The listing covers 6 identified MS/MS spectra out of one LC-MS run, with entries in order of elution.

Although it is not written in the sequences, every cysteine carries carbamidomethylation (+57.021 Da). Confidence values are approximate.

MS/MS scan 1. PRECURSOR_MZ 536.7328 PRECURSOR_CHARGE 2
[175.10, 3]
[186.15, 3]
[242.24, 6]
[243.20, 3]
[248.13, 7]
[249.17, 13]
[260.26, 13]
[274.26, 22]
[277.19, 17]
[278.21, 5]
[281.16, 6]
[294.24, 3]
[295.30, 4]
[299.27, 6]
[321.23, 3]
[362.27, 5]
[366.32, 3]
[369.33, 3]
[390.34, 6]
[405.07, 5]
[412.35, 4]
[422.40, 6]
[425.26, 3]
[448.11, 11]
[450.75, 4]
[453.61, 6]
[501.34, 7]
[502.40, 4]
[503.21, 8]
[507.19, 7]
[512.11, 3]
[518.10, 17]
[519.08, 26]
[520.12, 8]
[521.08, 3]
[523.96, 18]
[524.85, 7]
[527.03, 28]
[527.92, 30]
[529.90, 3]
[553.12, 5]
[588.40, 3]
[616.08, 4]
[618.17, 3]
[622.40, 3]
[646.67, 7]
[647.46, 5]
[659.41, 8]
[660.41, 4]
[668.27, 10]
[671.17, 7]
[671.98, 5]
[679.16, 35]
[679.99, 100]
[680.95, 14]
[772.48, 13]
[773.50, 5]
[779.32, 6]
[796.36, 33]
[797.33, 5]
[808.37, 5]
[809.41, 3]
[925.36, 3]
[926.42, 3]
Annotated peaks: y3 +YDK 425.26, y4 +Q 553.12, y5 +D 668.27, y6 +Q 796.36, y7 +E 925.36, b2 +FE 277.19, b3 +Q 405.07, y6-NH3 779.32, b4-NH3 503.21, a2 249.17, prec-H2O++ 527.92, y6 M+1 797.33
Proposed sequence: FEQDQYDK [almost certain, 99%]
Elemental formula: C47H65N11O18
Calculated monoisotopic mass: 1071.4509 Da
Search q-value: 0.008

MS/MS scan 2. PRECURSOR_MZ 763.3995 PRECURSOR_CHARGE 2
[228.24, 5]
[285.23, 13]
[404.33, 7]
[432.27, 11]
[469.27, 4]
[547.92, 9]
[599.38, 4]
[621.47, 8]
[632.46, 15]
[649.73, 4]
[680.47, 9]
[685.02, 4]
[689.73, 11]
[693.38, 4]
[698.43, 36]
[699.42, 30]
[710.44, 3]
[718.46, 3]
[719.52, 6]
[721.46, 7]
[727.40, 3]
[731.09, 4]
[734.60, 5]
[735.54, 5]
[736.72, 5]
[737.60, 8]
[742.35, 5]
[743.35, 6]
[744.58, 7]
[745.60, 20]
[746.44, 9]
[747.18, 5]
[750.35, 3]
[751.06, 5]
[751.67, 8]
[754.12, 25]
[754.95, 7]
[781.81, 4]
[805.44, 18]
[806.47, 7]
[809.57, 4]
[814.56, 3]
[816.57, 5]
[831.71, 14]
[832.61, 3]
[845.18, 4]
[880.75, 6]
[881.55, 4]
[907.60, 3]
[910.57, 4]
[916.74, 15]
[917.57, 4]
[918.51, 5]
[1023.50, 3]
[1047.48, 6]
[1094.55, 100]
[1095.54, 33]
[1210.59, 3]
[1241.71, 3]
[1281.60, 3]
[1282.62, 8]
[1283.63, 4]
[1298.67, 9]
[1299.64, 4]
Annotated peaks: y6 680.47, y7 +E 809.57, y8 +T 910.57, y10 +PS 1094.55, y10++ 547.92, y11 +F 1241.71, y11++ 621.47, y12 +G 1298.67, b2 +NL 228.24, b3 +G 285.23, b4 +F 432.27, b12 1282.62, y12-NH3 1281.60, b6-NH3 599.38, a4 404.33, prec-H2O++ 754.12, y10 M+1 1095.54, b12 M+1 1283.63, y12 M+1 1299.64
Proposed sequence: NLGFPSTEPEPIPK [almost certain, 99%]
Elemental formula: C70H108N16O22
Calculated monoisotopic mass: 1524.7824 Da
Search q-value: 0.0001

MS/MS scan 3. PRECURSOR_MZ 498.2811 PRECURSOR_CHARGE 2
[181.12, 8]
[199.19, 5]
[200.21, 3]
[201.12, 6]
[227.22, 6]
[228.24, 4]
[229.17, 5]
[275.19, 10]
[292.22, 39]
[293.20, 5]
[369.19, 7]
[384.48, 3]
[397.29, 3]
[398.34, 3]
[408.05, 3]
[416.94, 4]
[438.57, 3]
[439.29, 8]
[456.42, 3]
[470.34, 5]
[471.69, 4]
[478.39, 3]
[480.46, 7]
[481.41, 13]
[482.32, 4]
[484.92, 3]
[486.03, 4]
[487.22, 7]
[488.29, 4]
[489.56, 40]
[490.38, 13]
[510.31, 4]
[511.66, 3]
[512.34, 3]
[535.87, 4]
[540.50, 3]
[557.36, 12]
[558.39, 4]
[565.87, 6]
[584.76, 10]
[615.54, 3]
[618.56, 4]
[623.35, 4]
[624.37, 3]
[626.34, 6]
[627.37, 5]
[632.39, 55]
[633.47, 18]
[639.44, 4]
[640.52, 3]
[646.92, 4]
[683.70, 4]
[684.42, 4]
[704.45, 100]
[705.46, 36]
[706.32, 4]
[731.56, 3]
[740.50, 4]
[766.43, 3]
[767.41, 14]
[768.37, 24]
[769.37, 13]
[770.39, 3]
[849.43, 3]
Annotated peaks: y4 470.34, y5 +S 557.36, y6 +F 704.45, b2 +YQ 292.22, b3 +F 439.29, b5 +SP 623.35, b7 +LL 849.43, b2-NH3 275.19, prec-H2O++ 489.56, y5 M+1 558.39, y6 M+1 705.46
Proposed sequence: YQFSPLLK [almost certain, 99%]
Elemental formula: C49H74N10O12
Calculated monoisotopic mass: 994.5488 Da
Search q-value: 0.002

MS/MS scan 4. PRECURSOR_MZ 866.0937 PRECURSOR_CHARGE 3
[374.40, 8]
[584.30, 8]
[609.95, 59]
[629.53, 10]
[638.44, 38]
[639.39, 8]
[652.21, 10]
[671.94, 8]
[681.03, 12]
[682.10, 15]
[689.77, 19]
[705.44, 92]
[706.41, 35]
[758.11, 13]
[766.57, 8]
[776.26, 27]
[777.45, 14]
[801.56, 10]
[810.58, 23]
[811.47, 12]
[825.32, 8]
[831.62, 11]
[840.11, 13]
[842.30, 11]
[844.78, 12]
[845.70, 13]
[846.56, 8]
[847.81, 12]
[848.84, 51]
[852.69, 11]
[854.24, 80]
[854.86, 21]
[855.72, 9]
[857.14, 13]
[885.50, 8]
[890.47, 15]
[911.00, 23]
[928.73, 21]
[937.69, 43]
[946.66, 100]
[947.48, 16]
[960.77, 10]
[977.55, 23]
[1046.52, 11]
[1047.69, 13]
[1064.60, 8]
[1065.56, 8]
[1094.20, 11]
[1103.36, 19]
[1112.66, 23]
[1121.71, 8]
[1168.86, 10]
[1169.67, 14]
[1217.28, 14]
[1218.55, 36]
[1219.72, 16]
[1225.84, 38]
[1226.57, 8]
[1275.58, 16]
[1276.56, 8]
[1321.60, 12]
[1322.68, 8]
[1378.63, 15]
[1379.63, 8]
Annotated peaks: y6 705.44, y8 +NA 890.47, y9 +S 977.55, y10 +S 1064.60, y11 +G 1121.71, y12 +P 1218.55, y12++ 609.95, y13 +G 1275.58, y13++ 638.44, y14++ +S 682.10, b10 1046.52, b13 +STS 1321.60, b14 +G 1378.63, b14++ 689.77, b17++ +PGS 810.58, b18++ +S 854.24, b19++ +N 911.00, b20++ +A 946.66, b25++ 1225.84, b17-H2O++ 801.56, b20-H2O++ 937.69, y7 or y16++ 776.26, y6 M+1 706.41, y12 M+1 1219.72, y13 M+1 1276.56, b13 M+1 1322.68, b14 M+1 1379.63
Proposed sequence: GRGEVSFIEASTSGPGSSNAPSFNIK [almost certain, 99%]
Elemental formula: C111H174N32O40
Calculated monoisotopic mass: 2595.2565 Da
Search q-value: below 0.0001

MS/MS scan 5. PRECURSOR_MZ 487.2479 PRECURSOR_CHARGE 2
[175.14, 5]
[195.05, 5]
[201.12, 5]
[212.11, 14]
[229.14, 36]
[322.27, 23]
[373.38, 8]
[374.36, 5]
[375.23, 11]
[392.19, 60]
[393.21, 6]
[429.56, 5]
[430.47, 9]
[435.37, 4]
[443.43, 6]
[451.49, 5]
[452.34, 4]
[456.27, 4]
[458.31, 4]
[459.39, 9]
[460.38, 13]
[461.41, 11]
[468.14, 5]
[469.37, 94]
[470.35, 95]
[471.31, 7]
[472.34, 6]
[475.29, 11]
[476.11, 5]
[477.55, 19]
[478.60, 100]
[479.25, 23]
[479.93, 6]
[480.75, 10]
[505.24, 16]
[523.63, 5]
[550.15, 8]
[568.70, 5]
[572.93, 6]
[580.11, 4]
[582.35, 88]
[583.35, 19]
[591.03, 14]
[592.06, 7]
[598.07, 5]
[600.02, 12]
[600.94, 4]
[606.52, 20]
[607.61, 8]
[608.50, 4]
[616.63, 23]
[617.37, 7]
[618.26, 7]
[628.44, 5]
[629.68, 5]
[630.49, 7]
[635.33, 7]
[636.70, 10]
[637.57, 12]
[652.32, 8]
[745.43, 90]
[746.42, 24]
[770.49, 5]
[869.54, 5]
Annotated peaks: y1 +R 175.14, y2 +F 322.27, y3 +F 469.37, y4 +L 582.35, y5 +Y 745.43, y5++ 373.38, y6++ +N 430.47, b2 +NN 229.14, b3 +Y 392.19, b4 +L 505.24, b5 +F 652.32, b2-NH3 212.11, b3-NH3 375.23, b5-NH3 635.33, a2 201.12, prec-H2O++ 478.60, b3 M+1 393.21, y4 M+1 583.35, y5 M+1 746.42
Proposed sequence: NNYLFFR [almost certain, 99%]
Elemental formula: C47H64N12O11
Calculated monoisotopic mass: 972.4818 Da
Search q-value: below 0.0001

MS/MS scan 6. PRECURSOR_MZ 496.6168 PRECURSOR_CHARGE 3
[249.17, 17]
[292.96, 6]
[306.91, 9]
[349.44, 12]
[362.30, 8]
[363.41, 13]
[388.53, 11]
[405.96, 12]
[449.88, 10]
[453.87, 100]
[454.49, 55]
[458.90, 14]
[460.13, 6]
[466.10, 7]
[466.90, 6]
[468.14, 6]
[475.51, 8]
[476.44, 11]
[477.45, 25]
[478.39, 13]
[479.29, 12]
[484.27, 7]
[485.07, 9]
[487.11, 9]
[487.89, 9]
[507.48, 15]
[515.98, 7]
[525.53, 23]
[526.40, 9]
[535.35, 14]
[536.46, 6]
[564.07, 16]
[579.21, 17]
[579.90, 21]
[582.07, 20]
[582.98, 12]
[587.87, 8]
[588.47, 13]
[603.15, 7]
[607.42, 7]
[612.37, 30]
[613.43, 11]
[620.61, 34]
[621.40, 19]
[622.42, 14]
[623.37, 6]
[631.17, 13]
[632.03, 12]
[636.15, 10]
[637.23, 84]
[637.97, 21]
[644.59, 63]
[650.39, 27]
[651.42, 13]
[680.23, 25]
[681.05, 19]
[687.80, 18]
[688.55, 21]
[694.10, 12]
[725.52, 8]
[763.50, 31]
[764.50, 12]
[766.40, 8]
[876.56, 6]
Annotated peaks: y5 535.35, y6 +D 650.39, y7 +I 763.50, y8 +I 876.56, y9++ +H 507.48, y10++ +I 564.07, y11++ +I 620.61, b2 +[Gln->pyro-Glu]-QH 249.17, b3 +I 362.30, b5 +IH 612.37, b5++ 306.91, b6 +I 725.52, b6++ 363.41, b8++ +ID 477.45, b11++ +FGL 636.15, y5 M+1 536.46, b5 M+1 613.43, y6 M+1 651.42, y7 M+1 764.50
Proposed sequence: [Gln->pyro-Glu]-QHIIHIIDFGLAK [almost certain, 99%]
Elemental formula: C71H110N18O17
Calculated monoisotopic mass: 1486.8296 Da
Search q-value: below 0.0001

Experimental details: Sample origin: Magallana gigas. Sample conditions: material: gill mitochondria; extract: phosphoprotein-enriched mitochondrial proteins. Proteolysis was carried out with trypsin. Method used for fragmentation: CID. The fragment scans are low resolution (about ±0.5 m/z).